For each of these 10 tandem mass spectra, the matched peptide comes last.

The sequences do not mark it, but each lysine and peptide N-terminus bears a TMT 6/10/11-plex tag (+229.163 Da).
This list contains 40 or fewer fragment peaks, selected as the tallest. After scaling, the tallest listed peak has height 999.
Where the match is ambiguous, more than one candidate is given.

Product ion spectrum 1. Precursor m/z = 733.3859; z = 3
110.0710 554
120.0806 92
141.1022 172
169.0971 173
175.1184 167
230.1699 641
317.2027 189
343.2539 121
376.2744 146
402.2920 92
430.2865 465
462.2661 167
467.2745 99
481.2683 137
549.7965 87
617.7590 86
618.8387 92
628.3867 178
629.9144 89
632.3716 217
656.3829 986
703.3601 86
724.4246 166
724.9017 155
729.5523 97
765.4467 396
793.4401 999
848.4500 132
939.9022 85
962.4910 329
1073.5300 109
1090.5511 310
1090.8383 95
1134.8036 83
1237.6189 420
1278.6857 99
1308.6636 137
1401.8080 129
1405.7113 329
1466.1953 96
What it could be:
* SLPEHPAFQNDTGISSLR [0.99]
Mass error: +1.3 ppm
Matched intensity: 82%
Cleavages seen: 12 of 17
Protein's organism: Canis lupus
Labelled peaks: Imm-H 110.0710, Imm-F 120.0806, PA-CO internal 141.1022, PA internal 169.0971, y(1) 175.1184, cleaved tag 230.1699, b(1) 317.2027, a(2) 402.2920, b(2) 430.2865, y(4) 462.2661, b(7) 2+ 481.2683, b(9) 2+ 618.8387, a(4) 628.3867, y(6) 632.3716, b(4) 656.3829, y(13) 2+ 703.3601, a(5) 765.4467, b(5) 793.4401, y(8) 848.4500, y(9) 962.4910, y(10)-NH3 1073.5300, y(10) 1090.5511, y(11) 1237.6189, y(12) 1308.6636, y(13) 1405.7113

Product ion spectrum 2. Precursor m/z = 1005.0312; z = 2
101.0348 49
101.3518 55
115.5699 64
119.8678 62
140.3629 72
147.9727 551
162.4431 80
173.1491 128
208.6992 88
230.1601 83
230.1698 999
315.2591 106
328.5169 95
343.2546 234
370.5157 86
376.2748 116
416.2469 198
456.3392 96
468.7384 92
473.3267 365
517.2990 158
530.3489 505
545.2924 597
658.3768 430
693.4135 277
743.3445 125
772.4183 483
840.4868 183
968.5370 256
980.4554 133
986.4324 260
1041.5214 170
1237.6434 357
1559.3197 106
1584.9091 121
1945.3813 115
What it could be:
* WELNPGDGAFYGPK [0.99]
Mass error: +0.9 ppm
Matched intensity: 64%
Cleavages seen: 10 of 13
Labelled peaks: cleaved tag 230.1698, y(1) 376.2748, b(1) 416.2469, y(2) 473.3267, a(2) 517.2990, y(3) 530.3489, b(2) 545.2924, b(3) 658.3768, y(4) 693.4135, b(4) 772.4183, y(5) 840.4868, y(7) 968.5370, b(7) 1041.5214, y(10) 1237.6434

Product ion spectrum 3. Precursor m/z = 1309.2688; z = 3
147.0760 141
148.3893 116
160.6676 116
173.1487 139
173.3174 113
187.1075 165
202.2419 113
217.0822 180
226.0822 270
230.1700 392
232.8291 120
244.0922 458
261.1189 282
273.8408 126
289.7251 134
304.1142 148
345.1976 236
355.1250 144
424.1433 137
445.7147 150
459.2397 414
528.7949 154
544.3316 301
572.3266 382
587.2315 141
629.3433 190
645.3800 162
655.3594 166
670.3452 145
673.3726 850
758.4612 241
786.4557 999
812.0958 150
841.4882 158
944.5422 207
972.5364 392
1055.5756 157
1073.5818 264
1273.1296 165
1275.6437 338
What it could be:
* DNLTLWTSDM(ox)QGDGEEQNKEALQDVEDENQ [0.90]
Mass error: -0.1 ppm
Matched intensity: 68%
Cleavages seen: 10 of 29
Protein's organism: Canis lupus
Labelled peaks: y(1) 147.0760, cleaved tag 230.1700, y(2)-NH3 244.0922, y(2) 261.1189, TSD internal 304.1142, b(1) 345.1976, b(2) 459.2397, a(3) 544.3316, b(3) 572.3266, a(4) 645.3800, b(4)-H2O 655.3594, b(4) 673.3726, a(5) 758.4612, b(5) 786.4557, a(6) 944.5422, b(6) 972.5364, b(7)-H2O 1055.5756, b(7) 1073.5818, b(9) 1275.6437

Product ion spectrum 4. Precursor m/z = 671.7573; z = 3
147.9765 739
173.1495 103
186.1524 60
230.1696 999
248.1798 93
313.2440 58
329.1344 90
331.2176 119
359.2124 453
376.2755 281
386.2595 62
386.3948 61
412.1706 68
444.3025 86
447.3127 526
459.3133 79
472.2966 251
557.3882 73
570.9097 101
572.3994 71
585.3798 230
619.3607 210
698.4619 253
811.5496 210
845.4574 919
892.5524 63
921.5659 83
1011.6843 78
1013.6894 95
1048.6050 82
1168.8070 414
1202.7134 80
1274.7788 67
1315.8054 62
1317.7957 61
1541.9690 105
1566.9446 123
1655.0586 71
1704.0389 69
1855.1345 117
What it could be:
* EIILLKPEGDAK [0.99]
Mass error: +0.5 ppm
Matched intensity: 70%
Cleavages seen: 9 of 11
Protein's organism: Canis lupus
Labelled peaks: cleaved tag 230.1696, a(1) 331.2176, b(1) 359.2124, y(1) 376.2755, a(2) 444.3025, y(2) 447.3127, b(2) 472.2966, a(3) 557.3882, b(3) 585.3798, y(4) 619.3607, b(4) 698.4619, b(5) 811.5496, y(6) 845.4574, b(6) 1168.8070, y(7) 1202.7134, y(8) 1315.8054, y(10) 1541.9690, b(10) 1566.9446, y(11) 1655.0586

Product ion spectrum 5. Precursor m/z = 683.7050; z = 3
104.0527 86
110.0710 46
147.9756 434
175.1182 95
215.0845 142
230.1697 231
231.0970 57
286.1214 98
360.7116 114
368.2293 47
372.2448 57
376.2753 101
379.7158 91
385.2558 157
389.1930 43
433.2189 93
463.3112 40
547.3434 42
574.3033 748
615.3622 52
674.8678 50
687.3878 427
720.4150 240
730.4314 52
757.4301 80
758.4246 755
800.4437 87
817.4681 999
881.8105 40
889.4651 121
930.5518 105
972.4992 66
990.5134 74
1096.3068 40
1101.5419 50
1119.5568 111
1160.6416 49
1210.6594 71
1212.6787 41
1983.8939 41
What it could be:
* AASDIAMTELPPTHPIR [0.99]
Mass error: +0.2 ppm
Matched intensity: 78%
Cleavages seen: 11 of 16
Labelled peaks: Imm-M 104.0527, Imm-H 110.0710, y(1) 175.1182, cleaved tag 230.1697, TE internal 231.0970, y(6) 2+ 360.7116, y(3)-NH3 368.2293, b(2) 372.2448, y(3) 385.2558, PPTH internal 433.2189, b(4) 574.3033, b(5) 687.3878, y(6) 720.4150, a(6) 730.4314, b(6) 758.4246, y(7)-NH3 800.4437, y(7) 817.4681, b(7) 889.4651, y(8) 930.5518, b(8)-H2O 972.4992, b(8) 990.5134, b(9)-H2O 1101.5419, b(9) 1119.5568, y(10) 1160.6416

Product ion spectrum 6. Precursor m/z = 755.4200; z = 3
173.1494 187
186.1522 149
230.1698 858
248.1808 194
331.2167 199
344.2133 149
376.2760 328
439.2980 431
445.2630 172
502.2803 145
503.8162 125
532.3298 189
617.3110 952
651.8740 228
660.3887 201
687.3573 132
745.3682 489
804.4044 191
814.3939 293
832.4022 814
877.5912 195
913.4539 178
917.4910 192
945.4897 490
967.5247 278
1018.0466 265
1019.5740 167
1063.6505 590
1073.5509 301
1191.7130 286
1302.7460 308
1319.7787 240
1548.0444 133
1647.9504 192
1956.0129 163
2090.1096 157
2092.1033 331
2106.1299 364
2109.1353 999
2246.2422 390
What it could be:
* TGGGDQSLQQGEGSKK [0.99]
Mass error: +0.2 ppm
Matched intensity: 69%
Cleavages seen: 12 of 15
Labelled peaks: cleaved tag 230.1698, b(1) 331.2167, y(1) 376.2760, y(4) 2+ 439.2980, b(3) 445.2630, b(4) 502.2803, y(5) 2+ 503.8162, y(6) 2+ 532.3298, b(5) 617.3110, y(8)-NH3 2+ 651.8740, y(8) 2+ 660.3887, b(6) 745.3682, a(7) 804.4044, b(7)-H2O 814.3939, b(7) 832.4022, y(4) 877.5912, a(8) 917.4910, b(8) 945.4897, y(15) 2+ 967.5247, y(6) 1063.6505, b(9) 1073.5509, y(7) 1191.7130, y(8)-NH3 1302.7460, y(8) 1319.7787, y(11) 1647.9504

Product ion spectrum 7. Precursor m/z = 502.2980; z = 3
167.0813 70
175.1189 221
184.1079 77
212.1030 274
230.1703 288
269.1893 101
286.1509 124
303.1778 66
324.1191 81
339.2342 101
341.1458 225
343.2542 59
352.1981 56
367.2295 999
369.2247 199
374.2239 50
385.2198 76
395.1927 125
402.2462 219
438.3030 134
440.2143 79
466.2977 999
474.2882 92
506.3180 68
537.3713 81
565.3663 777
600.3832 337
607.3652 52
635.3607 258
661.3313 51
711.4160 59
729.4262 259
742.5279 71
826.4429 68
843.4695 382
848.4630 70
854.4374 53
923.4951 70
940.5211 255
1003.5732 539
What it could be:
* HVVPNEVVVQR [0.99]
Mass error: -0.2 ppm
Matched intensity: 76%
Cleavages seen: 9 of 10
Labelled peaks: y(1) 175.1189, PN-CO internal 184.1079, PN internal 212.1030, cleaved tag 230.1703, y(2)-NH3 286.1509, y(2) 303.1778, a(1) 339.2342, PNE internal 341.1458, b(1) 367.2295, y(3)-NH3 385.2198, y(3) 402.2462, a(2) 438.3030, VPNE internal 440.2143, b(2) 466.2977, a(3) 537.3713, b(3) 565.3663, y(5) 600.3832, y(6)-H2O 711.4160, y(6) 729.4262, y(7)-NH3 826.4429, y(7) 843.4695, y(8)-NH3 923.4951, y(8) 940.5211

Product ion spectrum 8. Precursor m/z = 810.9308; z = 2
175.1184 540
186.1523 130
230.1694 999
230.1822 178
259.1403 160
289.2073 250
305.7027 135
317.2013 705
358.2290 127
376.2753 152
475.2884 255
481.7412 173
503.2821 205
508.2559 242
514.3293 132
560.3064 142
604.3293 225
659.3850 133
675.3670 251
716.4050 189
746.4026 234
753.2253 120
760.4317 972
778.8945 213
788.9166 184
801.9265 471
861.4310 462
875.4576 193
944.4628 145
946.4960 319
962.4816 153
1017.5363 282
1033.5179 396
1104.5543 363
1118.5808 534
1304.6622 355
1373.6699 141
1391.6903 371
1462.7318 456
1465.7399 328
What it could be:
* SWTAADTAAQITR [0.99]
Mass error: +0.0 ppm
Matched intensity: 72%
Cleavages seen: 10 of 12
Labelled peaks: y(1) 175.1184, cleaved tag 230.1694, y(2)-NH3 259.1403, a(1) 289.2073, b(1) 317.2013, a(2) 475.2884, b(2) 503.2821, b(3) 604.3293, y(6) 659.3850, b(4) 675.3670, b(5) 746.4026, y(7) 760.4317, precursor-H2O 2+ 801.9265, b(6) 861.4310, y(8) 875.4576, b(7)-H2O 944.4628, y(9) 946.4960, b(7) 962.4816, y(10) 1017.5363, b(8) 1033.5179, b(9) 1104.5543, y(11) 1118.5808, y(12) 1304.6622

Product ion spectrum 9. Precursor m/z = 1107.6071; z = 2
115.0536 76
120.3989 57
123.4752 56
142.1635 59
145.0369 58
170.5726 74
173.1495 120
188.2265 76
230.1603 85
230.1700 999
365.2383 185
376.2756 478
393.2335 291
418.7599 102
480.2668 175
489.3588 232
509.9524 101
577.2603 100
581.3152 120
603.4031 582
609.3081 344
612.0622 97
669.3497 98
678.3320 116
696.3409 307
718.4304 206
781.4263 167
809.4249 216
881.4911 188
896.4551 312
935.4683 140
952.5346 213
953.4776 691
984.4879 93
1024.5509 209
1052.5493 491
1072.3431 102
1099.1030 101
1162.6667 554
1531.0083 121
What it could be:
* YSESLSGVPIAYDNIK [0.99]
Mass error: +0.5 ppm
Matched intensity: 83%
Cleavages seen: 14 of 15
Protein's organism: Canis lupus
Labelled peaks: cleaved tag 230.1700, a(1) 365.2383, y(1) 376.2756, b(1) 393.2335, b(2) 480.2668, y(2) 489.3588, a(3) 581.3152, y(3) 603.4031, b(3) 609.3081, b(4)-H2O 678.3320, b(4) 696.3409, y(4) 718.4304, a(5) 781.4263, b(5) 809.4249, y(5) 881.4911, b(6) 896.4551, b(7)-H2O 935.4683, y(6) 952.5346, b(7) 953.4776, a(8) 1024.5509, b(8) 1052.5493, precursor-NH3 2+ 1099.1030, y(8) 1162.6667

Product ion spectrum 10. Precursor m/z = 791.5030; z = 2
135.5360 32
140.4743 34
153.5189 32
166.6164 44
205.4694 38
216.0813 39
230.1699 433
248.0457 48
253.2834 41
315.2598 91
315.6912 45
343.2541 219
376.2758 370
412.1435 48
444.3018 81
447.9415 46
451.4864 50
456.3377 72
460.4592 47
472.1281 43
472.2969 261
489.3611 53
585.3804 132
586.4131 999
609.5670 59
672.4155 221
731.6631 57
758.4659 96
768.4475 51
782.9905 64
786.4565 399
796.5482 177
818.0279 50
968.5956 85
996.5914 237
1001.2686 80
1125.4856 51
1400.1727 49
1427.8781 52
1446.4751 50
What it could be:
* LEISNPIPIK [0.99]
Mass error: +0.5 ppm
Matched intensity: 78%
Cleavages seen: 8 of 9
Protein's organism: Canis lupus
Labelled peaks: cleaved tag 230.1699, a(1) 315.2598, b(1) 343.2541, y(1) 376.2758, a(2) 444.3018, b(2) 472.2969, y(2) 489.3611, b(3) 585.3804, y(3) 586.4131, b(4) 672.4155, a(5) 758.4659, b(5)-H2O 768.4475, precursor-NH3 2+ 782.9905, b(5) 786.4565, y(5) 796.5482, a(7) 968.5956, b(7) 996.5914

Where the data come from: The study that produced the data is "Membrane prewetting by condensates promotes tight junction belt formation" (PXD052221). Origin (species): Canis lupus familiaris. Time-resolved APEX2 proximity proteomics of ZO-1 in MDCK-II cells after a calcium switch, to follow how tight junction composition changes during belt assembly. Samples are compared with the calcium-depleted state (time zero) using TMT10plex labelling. Proteins were subjected to digestion with trypsin. The instrument was Orbitrap Fusion Lumos.